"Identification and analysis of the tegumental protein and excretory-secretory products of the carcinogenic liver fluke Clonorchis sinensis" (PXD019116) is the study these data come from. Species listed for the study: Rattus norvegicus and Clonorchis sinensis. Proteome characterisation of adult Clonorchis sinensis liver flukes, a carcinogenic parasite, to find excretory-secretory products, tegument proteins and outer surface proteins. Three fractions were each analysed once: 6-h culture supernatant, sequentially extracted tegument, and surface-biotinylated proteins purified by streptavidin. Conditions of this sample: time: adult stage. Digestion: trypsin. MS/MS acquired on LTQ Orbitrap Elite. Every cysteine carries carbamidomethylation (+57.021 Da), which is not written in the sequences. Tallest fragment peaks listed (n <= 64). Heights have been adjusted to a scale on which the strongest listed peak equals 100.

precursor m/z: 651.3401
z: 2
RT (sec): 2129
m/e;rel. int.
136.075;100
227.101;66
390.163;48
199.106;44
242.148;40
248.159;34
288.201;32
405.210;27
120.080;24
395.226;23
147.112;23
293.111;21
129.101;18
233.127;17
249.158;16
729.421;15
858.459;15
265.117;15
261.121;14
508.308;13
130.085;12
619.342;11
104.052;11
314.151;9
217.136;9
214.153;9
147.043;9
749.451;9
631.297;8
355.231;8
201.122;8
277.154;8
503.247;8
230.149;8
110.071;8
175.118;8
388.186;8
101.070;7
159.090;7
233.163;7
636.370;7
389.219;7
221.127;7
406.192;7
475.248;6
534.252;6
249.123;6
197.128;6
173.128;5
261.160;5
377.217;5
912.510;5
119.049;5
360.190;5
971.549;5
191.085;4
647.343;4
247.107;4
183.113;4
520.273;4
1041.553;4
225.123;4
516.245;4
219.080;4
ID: YPEYIQLFTK (prob. 99%)
PTMs: none
Calculated monoisotopic mass: 1300.6703 Da
Precursor error: -3.6 ppm
Share of listed intensity explained: 50%
Termini: one end was not made by the enzyme
Order not shown by the fragments: Y1-P2
Ions assigned:
147.112: y1
248.159: y2
395.226: y3
508.308: y4
636.370: y5
749.451: y6
912.510: y7
1041.553: y8
261.121: b2
390.163: b3
129.101: y1-18
130.085: y1-17
230.149: y2-18
377.217: y3-18
619.342: y5-17
233.127: a2
355.231: internal IQL
388.186: internal EYI-18
389.219: internal QLF
405.210: internal YIQ
406.192: internal EYI
503.247: internal PEYI
534.252: internal EYIQ
101.070: immonium Q
120.080: immonium F
136.075: immonium Y